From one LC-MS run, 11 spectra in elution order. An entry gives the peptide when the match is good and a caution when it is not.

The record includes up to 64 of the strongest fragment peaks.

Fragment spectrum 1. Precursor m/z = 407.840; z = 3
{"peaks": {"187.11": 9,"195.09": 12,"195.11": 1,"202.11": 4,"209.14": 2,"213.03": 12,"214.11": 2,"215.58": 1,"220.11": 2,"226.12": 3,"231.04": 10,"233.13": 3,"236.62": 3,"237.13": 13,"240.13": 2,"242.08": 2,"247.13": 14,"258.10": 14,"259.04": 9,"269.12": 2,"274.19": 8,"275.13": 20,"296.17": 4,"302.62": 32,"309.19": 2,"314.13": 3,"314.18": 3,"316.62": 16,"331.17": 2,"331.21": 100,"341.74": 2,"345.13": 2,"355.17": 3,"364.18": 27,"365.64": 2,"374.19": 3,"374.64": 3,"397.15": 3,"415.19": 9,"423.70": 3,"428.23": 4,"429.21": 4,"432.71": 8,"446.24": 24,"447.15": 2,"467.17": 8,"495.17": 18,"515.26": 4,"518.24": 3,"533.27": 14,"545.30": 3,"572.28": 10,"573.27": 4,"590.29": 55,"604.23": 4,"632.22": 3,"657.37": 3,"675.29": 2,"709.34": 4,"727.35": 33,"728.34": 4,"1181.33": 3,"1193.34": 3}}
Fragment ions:
- internal HG, 195.09
- internal VH-CO, 209.14
- a2+, 231.04
- internal VH, 237.13
- internal HH-CO, 247.13
- b2+, 259.04
- y2+, 274.19
- internal HH, 275.13
- y3-NH3+, 314.18
- b5++, 316.62
- y3+, 331.21
- b6++, 345.13
- y7-H2O++, 355.17
- y7++, 364.18
- internal VHH, 374.19
- internal HGSD, 397.15
- y8-H2O++, 423.70
- y4-H2O+, 428.23
- y4-NH3+, 429.21
- y8++, 432.71
- y4+, 446.24
- a4+, 467.17
- b4+, 495.17
- y5-H2O+, 515.26
- y5+, 533.27
- y6-H2O+, 572.28
- y6+, 590.29
- a5+, 604.23
- b5+, 632.22
- y7-H2O+, 709.34
- y7+, 727.35
Proposed peptide: C[Pyro-carbamidomethyl]DVHHGSDGVR, probability 75% / something else, probability 25%
Observed mass: 1220.498 Da

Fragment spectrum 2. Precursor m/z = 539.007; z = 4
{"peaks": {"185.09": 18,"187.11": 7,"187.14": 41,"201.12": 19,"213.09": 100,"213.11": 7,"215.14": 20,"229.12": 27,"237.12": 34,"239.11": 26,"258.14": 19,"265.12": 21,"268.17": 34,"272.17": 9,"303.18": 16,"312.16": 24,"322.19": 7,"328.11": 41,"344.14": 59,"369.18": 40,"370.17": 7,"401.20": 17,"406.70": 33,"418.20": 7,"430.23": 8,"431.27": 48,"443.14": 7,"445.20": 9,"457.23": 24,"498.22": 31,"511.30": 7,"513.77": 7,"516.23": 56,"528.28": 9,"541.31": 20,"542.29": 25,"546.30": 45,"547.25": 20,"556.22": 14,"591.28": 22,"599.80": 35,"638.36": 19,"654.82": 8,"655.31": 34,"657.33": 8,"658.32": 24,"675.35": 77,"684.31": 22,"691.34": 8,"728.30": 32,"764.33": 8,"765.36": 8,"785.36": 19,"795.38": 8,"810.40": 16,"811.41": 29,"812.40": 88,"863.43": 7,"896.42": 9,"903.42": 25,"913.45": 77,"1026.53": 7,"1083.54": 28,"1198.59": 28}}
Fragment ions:
- internal DP-CO, 185.09
- internal TL-CO, 187.14
- internal LD-CO, 201.12
- internal DP, 213.09
- internal TL, 215.14
- internal LD, 229.12
- internal TH, 239.11
- y2-NH3+, 258.14
- b3-H2O+, 268.17
- internal PDV, 312.16
- internal DDP, 328.11
- internal LDD, 344.14
- b4+, 401.20
- y6++, 406.70
- y3+, 431.27
- internal DDPD, 443.14
- y7++, 457.23
- b5-H2O+, 498.22
- y8++, 513.77
- b5+, 516.23
- y4-H2O+, 528.28
- y9++, 542.29
- y4+, 546.30
- y10-NH3++, 591.28
- y10++, 599.80
- y11-H2O++, 654.82
- y11-NH3++, 655.31
- y5-H2O+, 657.33
- y5-NH3+, 658.32
- y5+, 675.35
- b7+, 728.30
- y6-NH3+, 795.38
- y14-H2O++, 810.40
- y6+, 812.40
- y7-NH3+, 896.42
- y7+, 913.45
- y8+, 1026.53
- y9+, 1083.54
- y10+, 1198.59
Proposed peptide: ATLDDPDVQN[Deamidated]GITHEDRQK, probability 90%
Chemical formula: C88H141N27O36
Organism: Leishmania mexicana
Observed mass: 2151.999 Da
Residues the ladder does not order: A1-D4, P6-D7, V8-Q9, R17-K19

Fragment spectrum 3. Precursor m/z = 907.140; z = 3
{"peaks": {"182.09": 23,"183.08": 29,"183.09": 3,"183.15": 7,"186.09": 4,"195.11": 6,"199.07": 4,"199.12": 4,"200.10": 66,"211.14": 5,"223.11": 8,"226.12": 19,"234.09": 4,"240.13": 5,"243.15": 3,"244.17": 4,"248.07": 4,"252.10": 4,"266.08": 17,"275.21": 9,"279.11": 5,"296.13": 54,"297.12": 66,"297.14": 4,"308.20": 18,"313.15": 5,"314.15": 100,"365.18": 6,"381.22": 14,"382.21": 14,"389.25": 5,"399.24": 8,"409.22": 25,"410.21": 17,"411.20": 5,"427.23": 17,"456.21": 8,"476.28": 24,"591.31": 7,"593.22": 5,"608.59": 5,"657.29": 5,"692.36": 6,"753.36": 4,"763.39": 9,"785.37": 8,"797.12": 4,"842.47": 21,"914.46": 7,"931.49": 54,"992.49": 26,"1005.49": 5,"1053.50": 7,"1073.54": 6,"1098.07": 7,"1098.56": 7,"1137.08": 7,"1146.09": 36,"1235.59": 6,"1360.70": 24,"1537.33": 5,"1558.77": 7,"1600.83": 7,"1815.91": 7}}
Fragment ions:
- b2-H2O+, 182.09
- b2-NH3+, 183.08
- internal LP-CO, 183.15
- internal AN, 186.09
- internal PP, 195.11
- b2+, 200.10
- internal LP, 211.14
- internal QP, 226.12
- internal PAA, 240.13
- y2+, 275.21
- b3-H2O+, 296.13
- b3-NH3+, 297.12
- internal LPP, 308.20
- b3+, 314.15
- y3+, 389.25
- a4+, 399.24
- b4-H2O+, 409.22
- b4-NH3+, 410.21
- b4+, 427.23
- internal PAATD, 456.21
- y4+, 476.28
- y5+, 591.31
- y6+, 692.36
- y7+, 763.39
- y9-NH3+, 914.46
- y9+, 931.49
- y19++, 992.49
- y22-H2O++, 1137.08
- y22++, 1146.09
Proposed peptide: QANLPPLPSSRPNNATQPAATDSNKK via the M+2 peak, probability 90%
Chemical formula: C114H189N37O40
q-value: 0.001
Organism: Leishmania mexicana
Observed mass: 2718.398 Da (M+2 peak)
Residues the ladder does not order: Q1-A2, P5-L7, P8-Q17, P18-A19

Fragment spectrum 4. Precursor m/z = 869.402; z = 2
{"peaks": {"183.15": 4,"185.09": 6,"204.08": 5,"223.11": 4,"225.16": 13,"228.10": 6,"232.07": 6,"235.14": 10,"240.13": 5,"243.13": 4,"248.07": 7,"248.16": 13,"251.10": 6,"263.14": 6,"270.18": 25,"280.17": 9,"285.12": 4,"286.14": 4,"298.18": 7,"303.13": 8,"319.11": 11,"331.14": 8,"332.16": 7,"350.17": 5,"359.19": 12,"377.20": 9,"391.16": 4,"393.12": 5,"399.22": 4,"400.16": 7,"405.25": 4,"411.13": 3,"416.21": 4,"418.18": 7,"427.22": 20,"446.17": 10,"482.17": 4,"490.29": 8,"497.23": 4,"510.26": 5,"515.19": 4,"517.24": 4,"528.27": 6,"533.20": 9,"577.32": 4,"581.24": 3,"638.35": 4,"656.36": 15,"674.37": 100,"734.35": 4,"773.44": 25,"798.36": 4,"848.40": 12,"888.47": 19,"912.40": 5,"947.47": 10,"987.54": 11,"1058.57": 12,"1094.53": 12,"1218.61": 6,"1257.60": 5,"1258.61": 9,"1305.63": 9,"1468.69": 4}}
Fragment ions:
- b3-H2O+, 285.12
- b3+, 303.13
- b4+, 416.21
- y9-H2O++, 497.23
- y7-CH4SO+, 734.35
- y7+, 798.36
- y8-CH4SO+, 848.40
- y8+, 912.40
- y9-CH4SO+, 947.47
- y11-CH4SO+, 1257.60
- y11-CH4SO+ M+1, 1258.61
Proposed peptide: TSNLYFVNGGNFM[Oxidation]TR via the M+1 peak, probability 35% / TSNLYFVN[Deamidated]GGNFM[Oxidation]TR, probability 10% / something else, probability 55%
The 1 Da shift has two readings: isotope or deamidation.
Observed mass: 1736.789 Da (M+1 peak)

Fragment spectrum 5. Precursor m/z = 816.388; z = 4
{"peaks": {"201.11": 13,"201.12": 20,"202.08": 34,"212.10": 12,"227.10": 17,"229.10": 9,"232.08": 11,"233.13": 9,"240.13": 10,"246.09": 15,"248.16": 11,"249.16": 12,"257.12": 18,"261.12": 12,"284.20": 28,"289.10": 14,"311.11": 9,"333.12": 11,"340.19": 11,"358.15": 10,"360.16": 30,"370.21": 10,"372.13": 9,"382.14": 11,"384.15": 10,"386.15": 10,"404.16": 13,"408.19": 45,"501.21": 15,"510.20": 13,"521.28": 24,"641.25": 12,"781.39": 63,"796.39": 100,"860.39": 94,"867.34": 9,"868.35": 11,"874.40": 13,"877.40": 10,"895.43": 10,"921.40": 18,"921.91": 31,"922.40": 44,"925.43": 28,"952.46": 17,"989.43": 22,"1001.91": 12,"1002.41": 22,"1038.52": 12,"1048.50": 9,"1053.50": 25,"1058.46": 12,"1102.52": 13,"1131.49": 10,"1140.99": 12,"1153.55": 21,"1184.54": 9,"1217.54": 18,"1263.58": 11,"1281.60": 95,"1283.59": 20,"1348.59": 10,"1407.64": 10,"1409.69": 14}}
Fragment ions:
- b2+, 201.12
- internal SGG, 202.08
- b3-H2O+, 240.13
- internal GGM, 246.09
- y2+, 248.16
- internal SGGM, 333.12
- internal HGY, 358.15
- internal GYY, 384.15
- internal MTGN, 404.16
- y3+, 408.19
- internal PMTGN, 501.21
- y4+, 521.28
- y6+, 781.39
- y7+, 895.43
- y8+, 952.46
- y9+, 1053.50
- y10+, 1184.54
- y11-H2O+, 1263.58
- y11+, 1281.60
- y12+, 1409.69
Proposed peptide: ISGGMAC[Carbamidomethyl]QTVVDHGYYLKPMTGNPYLC[Carbamidomethyl]TK via the M+1 peak, probability 90%
Chemical formula: C142H221N37O43S4
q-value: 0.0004
Organism: Leishmania mexicana
Observed mass: 3261.523 Da (M+1 peak)
Residues the ladder does not order: I1-S2, G3-L17, P24-Y25, T28-K29

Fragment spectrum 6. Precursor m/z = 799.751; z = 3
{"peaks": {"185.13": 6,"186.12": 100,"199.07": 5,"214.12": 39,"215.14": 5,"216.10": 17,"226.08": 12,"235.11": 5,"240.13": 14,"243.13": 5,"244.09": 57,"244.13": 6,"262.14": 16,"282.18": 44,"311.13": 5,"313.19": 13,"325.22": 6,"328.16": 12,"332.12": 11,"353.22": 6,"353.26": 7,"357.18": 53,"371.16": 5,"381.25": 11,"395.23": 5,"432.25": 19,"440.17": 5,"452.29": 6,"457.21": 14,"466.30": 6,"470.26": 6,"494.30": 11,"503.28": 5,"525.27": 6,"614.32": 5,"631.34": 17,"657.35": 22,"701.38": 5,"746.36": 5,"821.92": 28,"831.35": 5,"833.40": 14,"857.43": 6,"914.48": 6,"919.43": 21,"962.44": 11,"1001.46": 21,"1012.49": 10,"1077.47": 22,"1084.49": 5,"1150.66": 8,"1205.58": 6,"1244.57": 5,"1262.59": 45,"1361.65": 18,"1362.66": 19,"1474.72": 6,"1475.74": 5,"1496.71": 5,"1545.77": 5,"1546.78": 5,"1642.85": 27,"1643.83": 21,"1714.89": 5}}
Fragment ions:
- internal LA, 185.13
- a2+, 186.12
- b2+, 214.12
- internal EI-CO, 215.14
- internal NE-CO, 216.10
- internal NE-H2O, 226.08
- internal APA, 240.13
- internal EI, 243.13
- internal NE, 244.09
- y2-H2O+, 244.13
- y2+, 262.14
- internal LAP, 282.18
- b3-NH3+, 311.13
- b3+, 328.16
- internal LAPA, 353.22
- internal NEI, 357.18
- internal PALV, 381.25
- y4+, 432.25
- b4-NH3+, 440.17
- b4+, 457.21
- internal NEIL, 470.26
- y5+, 503.28
- y6-NH3+, 614.32
- y6+, 631.34
- y7+, 746.36
- y16++, 821.92
- y8+, 833.40
- y17++, 857.43
- y9+, 962.44
- y10+, 1077.47
- y11+, 1205.58
- y12-H2O+, 1244.57
- y12+, 1262.59
- y13+, 1361.65
- y13+ M+1, 1362.66
- y14+, 1474.72
- y15+, 1545.77
- y15+ M+1, 1546.78
- y16+, 1642.85
Proposed peptide: NVNEILAPALVGKDESDQAGLDK via the M+1 peak, probability 99%
Chemical formula: C102H170N28O38
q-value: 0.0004
Organism: Leishmania mexicana
Observed mass: 2396.231 Da (M+1 peak)
Residues the ladder does not order: N1-V2, G20-L21, D22-K23

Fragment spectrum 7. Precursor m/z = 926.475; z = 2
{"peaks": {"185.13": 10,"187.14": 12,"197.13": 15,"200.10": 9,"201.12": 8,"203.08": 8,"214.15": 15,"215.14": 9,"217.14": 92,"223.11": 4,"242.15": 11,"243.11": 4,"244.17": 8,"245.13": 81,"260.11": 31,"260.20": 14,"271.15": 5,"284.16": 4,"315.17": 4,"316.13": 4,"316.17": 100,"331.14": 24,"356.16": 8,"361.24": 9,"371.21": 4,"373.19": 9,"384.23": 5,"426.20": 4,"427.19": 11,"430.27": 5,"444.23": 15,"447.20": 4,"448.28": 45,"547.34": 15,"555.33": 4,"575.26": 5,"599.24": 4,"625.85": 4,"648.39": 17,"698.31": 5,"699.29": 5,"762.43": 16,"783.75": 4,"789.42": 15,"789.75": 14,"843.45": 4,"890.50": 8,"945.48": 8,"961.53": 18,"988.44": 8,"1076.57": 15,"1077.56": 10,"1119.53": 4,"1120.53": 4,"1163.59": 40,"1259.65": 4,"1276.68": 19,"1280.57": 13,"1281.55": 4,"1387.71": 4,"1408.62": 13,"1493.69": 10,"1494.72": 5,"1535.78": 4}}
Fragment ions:
- internal LA, 185.13
- internal TL-CO, 187.14
- internal TL-H2O, 197.13
- internal AQ, 200.10
- internal LS, 201.12
- internal AM, 203.08
- internal QL-CO, 214.15
- internal TL, 215.14
- a2+, 217.14
- internal QL, 242.15
- internal QN, 243.11
- b2+, 245.13
- internal MQ, 260.11
- y2+, 260.20
- internal NTV, 315.17
- b3+, 316.17
- internal AMQ, 331.14
- y3+, 361.24
- internal MQL, 373.19
- y4-H2O+, 430.27
- internal LAMQ, 444.23
- b4+, 447.20
- y4+, 448.28
- y5+, 547.34
- b5+, 575.26
- y6+, 648.39
- y7+, 762.43
- y8+, 890.50
- y9+, 961.53
- y10+, 1076.57
- y11+, 1163.59
- y12-NH3+, 1259.65
- y12+, 1276.68
- y13-NH3+, 1387.71
- y14+, 1535.78
Proposed peptide: MLAMQLSDAQNTVSTLK via the M+1 peak, probability 99%
Chemical formula: C77H135N21O27S2
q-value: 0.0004
Organism: Leishmania mexicana
Observed mass: 1850.935 Da (M+1 peak)
Residues the ladder does not order: M1-L2, L16-K17

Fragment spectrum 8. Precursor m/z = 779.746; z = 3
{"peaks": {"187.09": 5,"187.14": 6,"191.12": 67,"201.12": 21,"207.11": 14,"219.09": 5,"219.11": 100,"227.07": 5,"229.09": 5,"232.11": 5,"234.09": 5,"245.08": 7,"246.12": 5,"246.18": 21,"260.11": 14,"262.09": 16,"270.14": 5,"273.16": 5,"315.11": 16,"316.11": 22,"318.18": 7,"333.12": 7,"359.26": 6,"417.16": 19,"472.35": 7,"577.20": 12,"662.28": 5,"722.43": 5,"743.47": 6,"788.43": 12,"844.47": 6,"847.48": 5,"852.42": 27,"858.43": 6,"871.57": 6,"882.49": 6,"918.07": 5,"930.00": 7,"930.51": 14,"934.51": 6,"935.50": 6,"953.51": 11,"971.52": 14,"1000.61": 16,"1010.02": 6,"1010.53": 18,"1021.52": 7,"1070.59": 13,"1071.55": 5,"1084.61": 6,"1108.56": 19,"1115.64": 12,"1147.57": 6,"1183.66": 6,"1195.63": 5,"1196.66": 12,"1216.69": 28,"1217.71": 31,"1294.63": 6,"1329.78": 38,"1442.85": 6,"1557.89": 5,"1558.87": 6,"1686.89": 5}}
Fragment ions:
- a2+, 191.12
- b2+, 219.11
- internal ED-H2O, 227.07
- internal VC[Carbamidomethyl]-CO, 232.11
- internal C[Carbamidomethyl]T-CO, 234.09
- internal ED, 245.08
- y2+, 246.18
- internal VC[Carbamidomethyl], 260.11
- internal C[Carbamidomethyl]T, 262.09
- internal C[Carbamidomethyl]TA-H2O, 315.11
- internal AED, 316.11
- b3+, 318.18
- internal C[Carbamidomethyl]TA, 333.12
- y3+, 359.26
- internal TAED, 417.16
- y4+, 472.35
- y6+, 743.47
- y7+, 871.57
- y16++, 930.00
- y8+, 1000.61
- y17++, 1010.02
- y17++ M+1, 1010.53
- y9+, 1115.64
- y10+, 1216.69
- y11+, 1329.78
- y12+, 1442.85
- y13+, 1557.89
Proposed peptide: FAVC[Carbamidomethyl]TAEDILTDEKRDILVK via the M+1 peak, probability 99%
Chemical formula: C102H170N26O34S
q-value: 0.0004
Observed mass: 2336.216 Da (M+1 peak)
Residues the ladder does not order: F1-A2, T5-E7, R15-D16, V19-K20

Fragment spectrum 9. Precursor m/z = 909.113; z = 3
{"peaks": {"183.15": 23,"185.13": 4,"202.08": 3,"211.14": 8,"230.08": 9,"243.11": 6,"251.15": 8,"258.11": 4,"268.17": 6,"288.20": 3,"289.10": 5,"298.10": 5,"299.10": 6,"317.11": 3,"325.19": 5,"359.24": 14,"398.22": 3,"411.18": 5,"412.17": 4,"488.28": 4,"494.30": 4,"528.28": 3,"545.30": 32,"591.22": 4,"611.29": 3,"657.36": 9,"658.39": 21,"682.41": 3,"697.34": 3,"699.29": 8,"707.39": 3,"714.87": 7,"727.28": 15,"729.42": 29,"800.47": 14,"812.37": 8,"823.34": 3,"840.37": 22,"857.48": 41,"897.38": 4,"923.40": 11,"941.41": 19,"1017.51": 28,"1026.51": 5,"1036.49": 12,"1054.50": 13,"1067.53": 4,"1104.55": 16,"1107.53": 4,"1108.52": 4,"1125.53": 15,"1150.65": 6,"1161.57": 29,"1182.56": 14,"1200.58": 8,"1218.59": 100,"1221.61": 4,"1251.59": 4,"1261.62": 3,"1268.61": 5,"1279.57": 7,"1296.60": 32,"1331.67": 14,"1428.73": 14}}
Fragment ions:
- internal PL-CO, 183.15
- internal LA, 185.13
- a2+, 202.08
- internal PL, 211.14
- b2+, 230.08
- internal AGN, 243.11
- internal HL, 251.15
- internal GEA, 258.11
- internal PLG, 268.17
- y2+, 288.20
- internal C[Carbamidomethyl]GA, 289.10
- internal C[Carbamidomethyl]H, 298.10
- b3-H2O+, 299.10
- b3+, 317.11
- internal NPL, 325.19
- y3+, 359.24
- internal LC[Carbamidomethyl]H, 411.18
- b7-NH3++, 412.17
- y4+, 488.28
- y5-NH3+, 528.28
- y5+, 545.30
- y6+, 658.39
- a6+, 699.29
- y15++, 714.87
- b6+, 727.28
- y7+, 729.42
- y8+, 800.47
- a7+, 812.37
- b7-NH3+, 823.34
- b7+, 840.37
- y9+, 857.48
- b8-H2O+, 923.40
- b8+, 941.41
- y10+, 1017.51
- a9+, 1026.51
- b9-H2O+, 1036.49
- b9+, 1054.50
- y11+, 1104.55
- b10-H2O+, 1107.53
- b10-NH3+, 1108.52
- b10+, 1125.53
- y12+, 1161.57
- b11+, 1182.56
- y13-H2O+, 1200.58
- y13+, 1218.59
- a12+, 1268.61
- b12-NH3+, 1279.57
- b12+, 1296.60
- y14+, 1331.67
- y15+, 1428.73
Proposed peptide: NDSLC[Carbamidomethyl]HLTLAGNPLGGSC[Carbamidomethyl]GAALGEALR via the M+1 peak, probability 99%
Chemical formula: C112H186N36O39S2
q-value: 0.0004
Organism: Leishmania mexicana
Observed mass: 2724.317 Da (M+1 peak)
Residues the ladder does not order: N1-D2, L4-H6, L26-R27

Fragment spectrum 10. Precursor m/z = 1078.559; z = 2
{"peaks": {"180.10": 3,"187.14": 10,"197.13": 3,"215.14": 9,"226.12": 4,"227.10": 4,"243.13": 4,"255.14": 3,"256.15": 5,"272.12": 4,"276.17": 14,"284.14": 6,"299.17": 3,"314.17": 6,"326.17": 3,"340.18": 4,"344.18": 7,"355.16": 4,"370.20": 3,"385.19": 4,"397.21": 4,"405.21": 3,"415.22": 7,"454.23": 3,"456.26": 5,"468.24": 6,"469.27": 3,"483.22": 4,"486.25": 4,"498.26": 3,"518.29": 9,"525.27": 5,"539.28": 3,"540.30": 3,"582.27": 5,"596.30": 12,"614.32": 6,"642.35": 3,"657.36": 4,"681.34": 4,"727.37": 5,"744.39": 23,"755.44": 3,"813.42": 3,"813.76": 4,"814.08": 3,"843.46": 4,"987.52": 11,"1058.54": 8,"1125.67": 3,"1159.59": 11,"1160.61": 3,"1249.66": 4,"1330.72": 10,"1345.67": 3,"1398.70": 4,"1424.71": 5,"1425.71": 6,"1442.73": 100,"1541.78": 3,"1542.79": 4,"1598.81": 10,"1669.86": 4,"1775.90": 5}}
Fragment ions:
- a2+, 187.14
- b2-H2O+, 197.13
- b2+, 215.14
- internal PE, 227.10
- internal LE, 243.13
- internal PW-CO, 256.15
- internal EAA, 272.12
- y2+, 276.17
- internal PW, 284.14
- internal AAGV, 299.17
- internal LEA, 314.17
- b3-H2O+, 326.17
- internal PEL, 340.18
- b3+, 344.18
- internal PWT, 385.19
- b4-H2O+, 397.21
- y3+, 405.21
- b4+, 415.22
- b5-H2O+, 468.24
- b5+, 486.25
- y4+, 518.29
- b6-H2O+, 539.28
- b7-H2O+, 596.30
- b7+, 614.32
- y6-NH3+, 727.37
- y6+, 744.39
- y7+, 843.46
- y9+, 987.52
- y10+, 1058.54
- y11+, 1159.59
- y12+, 1345.67
- y13-H2O+, 1424.71
- y13-NH3+, 1425.71
- y13+, 1442.73
- y14+, 1541.78
- y14+ M+1, 1542.79
- y15+, 1598.81
- y16+, 1669.86
Proposed peptide: TLEAAAGVPWTAGSVPELETR via the M+1 peak, probability 99%
Chemical formula: C95H151N25O32
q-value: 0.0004
Organism: Leishmania mexicana
Observed mass: 2155.103 Da (M+1 peak)
Residues the ladder does not order: T1-L2, G13-S14, P16-E17, T20-R21

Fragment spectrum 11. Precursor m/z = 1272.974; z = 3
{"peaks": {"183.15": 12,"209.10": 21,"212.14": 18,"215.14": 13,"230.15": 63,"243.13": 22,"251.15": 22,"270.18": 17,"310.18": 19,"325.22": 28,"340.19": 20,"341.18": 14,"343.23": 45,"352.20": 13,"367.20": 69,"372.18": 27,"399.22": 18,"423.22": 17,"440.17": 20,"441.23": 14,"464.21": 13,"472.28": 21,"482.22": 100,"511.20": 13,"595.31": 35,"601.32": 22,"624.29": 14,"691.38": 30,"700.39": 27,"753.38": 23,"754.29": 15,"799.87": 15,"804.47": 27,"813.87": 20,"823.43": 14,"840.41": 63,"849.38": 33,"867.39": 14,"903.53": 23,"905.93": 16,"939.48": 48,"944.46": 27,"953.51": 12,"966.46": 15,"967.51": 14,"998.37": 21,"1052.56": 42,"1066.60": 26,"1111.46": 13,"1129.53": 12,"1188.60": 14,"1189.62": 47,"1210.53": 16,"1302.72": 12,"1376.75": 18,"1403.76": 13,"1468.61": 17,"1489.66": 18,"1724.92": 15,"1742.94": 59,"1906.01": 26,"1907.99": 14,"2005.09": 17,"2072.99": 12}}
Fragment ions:
- internal AH, 209.10
- b2-H2O+, 212.14
- internal TL, 215.14
- b2+, 230.15
- internal LE, 243.13
- internal LH, 251.15
- y2+, 310.18
- b3-H2O+, 325.22
- internal PLE, 340.19
- b3+, 343.23
- internal TLH, 352.20
- y3+, 367.20
- internal LEE, 372.18
- internal AC[Carbamidomethyl]AH, 440.17
- internal PLET, 441.23
- b8-NH3++, 464.21
- b4+, 472.28
- y4+, 482.22
- y5+, 595.31
- b5+, 601.32
- internal PLETLH, 691.38
- b6+, 700.39
- y7+, 753.38
- b14++, 813.87
- y8+, 840.41
- b15++, 849.38
- b16++, 905.93
- y9+, 939.48
- b8+, 944.46
- y17++, 953.51
- y10+, 1052.56
- y11+, 1189.62
- y12+, 1302.72
- y13+, 1403.76
- b13+, 1489.66
- y16-H2O+, 1724.92
- y16+, 1742.94
- y17+, 1906.01
- y18+, 2005.09
- b18+, 2072.99
Proposed peptide: TKLEEVEDGWAC[Carbamidomethyl]AHAIVYPLETLHLVSGTIN[Deamidated]GYK via the M+2 peak, probability 90%
Chemical formula: C172H264N42O54S
Organism: Leishmania mexicana
Observed mass: 3815.900 Da (M+2 peak)
Residues the ladder does not order: T1-K2, E7-D8, G9-A13, P19-E21, G28-T29, Y33-K34

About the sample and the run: organism=Leishmania mexicana MHOM/GT/2001/U1103. The study asks how loss of the axonemal protein CFAP44 changes the protein composition of the Leishmania mexicana flagellar axoneme. Flagellar skeletons were purified from CFAP44 knockout promastigotes and the parental Cas9 T7 line and compared by label-free quantitative proteomics. The sample: strain: MHOM/GT/2001/U1103 Cas9 T7; material: flagellar skeletons (axonemes) of promastigotes; genotype: parental (Cas9 T7); extract: detergent- and salt-insoluble flagellar skeleton fraction. Cleavage enzyme: trypsin. These are HCD spectra acquired on Q Exactive.